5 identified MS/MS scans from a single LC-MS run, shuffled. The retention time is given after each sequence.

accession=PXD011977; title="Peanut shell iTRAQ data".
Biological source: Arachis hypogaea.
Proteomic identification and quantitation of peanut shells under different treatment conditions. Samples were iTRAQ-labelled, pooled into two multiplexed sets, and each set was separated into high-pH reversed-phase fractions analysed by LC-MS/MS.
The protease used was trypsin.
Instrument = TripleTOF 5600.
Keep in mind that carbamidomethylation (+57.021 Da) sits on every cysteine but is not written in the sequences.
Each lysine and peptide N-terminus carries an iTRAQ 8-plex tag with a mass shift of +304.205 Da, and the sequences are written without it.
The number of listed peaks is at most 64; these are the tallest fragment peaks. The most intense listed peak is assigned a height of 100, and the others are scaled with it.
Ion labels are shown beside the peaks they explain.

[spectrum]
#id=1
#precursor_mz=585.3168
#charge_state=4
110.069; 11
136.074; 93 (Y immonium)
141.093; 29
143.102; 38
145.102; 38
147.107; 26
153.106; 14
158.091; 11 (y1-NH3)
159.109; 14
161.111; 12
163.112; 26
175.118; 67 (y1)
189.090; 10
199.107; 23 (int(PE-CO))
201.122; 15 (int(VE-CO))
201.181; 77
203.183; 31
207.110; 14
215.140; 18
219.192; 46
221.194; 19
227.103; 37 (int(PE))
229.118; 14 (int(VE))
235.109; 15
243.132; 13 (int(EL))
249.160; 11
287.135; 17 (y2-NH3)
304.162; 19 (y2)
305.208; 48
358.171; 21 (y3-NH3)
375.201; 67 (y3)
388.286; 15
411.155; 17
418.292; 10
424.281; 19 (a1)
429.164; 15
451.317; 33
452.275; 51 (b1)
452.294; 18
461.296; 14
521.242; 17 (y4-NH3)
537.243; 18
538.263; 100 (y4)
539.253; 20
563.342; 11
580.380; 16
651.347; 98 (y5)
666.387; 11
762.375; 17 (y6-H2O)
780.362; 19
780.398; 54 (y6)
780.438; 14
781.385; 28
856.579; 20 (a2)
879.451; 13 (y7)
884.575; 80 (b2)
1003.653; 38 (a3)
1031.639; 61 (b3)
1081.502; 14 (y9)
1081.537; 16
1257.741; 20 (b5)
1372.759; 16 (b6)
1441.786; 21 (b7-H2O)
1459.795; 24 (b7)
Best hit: FKFPEN[+0.9840]SVELYAER
Est. probability: 0.95
tR = 29.2 min

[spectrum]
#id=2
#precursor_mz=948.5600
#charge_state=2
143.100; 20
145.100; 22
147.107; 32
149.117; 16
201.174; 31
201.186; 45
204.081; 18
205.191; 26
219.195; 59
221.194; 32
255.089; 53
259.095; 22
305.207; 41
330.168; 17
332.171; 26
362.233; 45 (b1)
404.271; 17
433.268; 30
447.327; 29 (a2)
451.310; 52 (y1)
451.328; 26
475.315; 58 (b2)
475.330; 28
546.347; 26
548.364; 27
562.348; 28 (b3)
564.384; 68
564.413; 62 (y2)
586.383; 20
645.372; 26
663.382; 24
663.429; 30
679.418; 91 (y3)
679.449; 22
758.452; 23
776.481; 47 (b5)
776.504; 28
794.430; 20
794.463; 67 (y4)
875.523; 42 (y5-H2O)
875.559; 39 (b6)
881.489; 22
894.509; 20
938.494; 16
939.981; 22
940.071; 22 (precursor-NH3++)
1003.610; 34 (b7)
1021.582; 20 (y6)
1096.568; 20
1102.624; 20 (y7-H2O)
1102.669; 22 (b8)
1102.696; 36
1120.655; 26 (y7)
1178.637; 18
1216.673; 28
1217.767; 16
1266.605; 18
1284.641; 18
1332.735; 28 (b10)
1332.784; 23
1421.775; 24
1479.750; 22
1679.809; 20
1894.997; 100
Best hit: GISTIVQVN[+0.9840]DLK
Est. probability: 0.99
tR = 26.1 min

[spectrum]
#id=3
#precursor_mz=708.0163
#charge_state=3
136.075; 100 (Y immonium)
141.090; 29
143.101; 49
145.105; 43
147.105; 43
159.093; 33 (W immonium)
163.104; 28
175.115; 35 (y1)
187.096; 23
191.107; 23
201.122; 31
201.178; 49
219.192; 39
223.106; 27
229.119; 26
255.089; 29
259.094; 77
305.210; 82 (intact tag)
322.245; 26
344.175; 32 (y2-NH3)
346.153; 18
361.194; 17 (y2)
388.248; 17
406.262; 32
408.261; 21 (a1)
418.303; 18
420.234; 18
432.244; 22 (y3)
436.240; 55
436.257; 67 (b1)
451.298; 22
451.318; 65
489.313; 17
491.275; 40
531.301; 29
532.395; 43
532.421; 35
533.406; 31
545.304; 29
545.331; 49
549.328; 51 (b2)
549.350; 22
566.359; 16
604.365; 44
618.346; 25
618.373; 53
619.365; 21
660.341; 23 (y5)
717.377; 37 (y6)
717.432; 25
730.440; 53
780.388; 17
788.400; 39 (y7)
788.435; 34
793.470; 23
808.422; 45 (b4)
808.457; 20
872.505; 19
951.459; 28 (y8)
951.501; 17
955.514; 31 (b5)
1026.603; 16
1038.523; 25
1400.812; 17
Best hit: MICVFESYAGDIAWR
Est. probability: 0.99
tR = 59.4 min

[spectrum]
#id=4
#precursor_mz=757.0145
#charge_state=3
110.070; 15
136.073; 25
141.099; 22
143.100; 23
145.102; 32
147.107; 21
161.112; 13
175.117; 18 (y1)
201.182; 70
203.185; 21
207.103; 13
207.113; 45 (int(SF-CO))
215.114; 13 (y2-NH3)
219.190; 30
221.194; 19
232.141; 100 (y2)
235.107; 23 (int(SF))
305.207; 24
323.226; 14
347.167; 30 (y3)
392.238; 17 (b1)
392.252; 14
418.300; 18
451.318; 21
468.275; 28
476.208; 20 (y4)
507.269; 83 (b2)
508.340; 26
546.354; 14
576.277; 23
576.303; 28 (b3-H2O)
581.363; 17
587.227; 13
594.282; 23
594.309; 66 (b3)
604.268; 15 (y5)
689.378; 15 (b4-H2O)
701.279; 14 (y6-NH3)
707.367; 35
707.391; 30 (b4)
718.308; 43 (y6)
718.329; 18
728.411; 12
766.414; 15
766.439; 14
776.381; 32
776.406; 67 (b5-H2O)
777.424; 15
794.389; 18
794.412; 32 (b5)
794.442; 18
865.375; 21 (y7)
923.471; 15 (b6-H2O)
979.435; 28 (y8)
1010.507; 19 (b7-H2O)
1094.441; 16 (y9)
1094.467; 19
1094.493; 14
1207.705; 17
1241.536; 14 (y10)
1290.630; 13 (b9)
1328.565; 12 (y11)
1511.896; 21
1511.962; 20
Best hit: SDSLSFSFDNFNQEDGR
Est. probability: 0.99
tR = 34.4 min

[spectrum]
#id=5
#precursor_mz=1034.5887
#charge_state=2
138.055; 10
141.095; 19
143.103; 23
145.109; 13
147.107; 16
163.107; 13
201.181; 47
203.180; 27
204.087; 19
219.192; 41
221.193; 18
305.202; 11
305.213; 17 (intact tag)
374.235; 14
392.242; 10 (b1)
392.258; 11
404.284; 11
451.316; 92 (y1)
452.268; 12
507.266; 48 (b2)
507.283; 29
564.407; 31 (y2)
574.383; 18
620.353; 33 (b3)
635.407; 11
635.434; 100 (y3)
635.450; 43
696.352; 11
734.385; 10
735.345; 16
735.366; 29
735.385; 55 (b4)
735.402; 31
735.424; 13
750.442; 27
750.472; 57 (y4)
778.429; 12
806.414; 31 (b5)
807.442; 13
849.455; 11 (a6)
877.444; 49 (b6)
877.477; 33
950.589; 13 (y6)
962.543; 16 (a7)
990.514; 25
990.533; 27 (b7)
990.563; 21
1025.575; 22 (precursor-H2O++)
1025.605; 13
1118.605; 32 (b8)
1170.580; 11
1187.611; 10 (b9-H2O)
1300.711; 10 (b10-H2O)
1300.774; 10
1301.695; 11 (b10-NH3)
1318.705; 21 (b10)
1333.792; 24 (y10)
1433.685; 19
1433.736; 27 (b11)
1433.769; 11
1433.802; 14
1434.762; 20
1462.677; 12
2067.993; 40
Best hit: SDIDAALQSLN[+0.9840]ALK
Est. probability: 0.99
tR = 35.0 min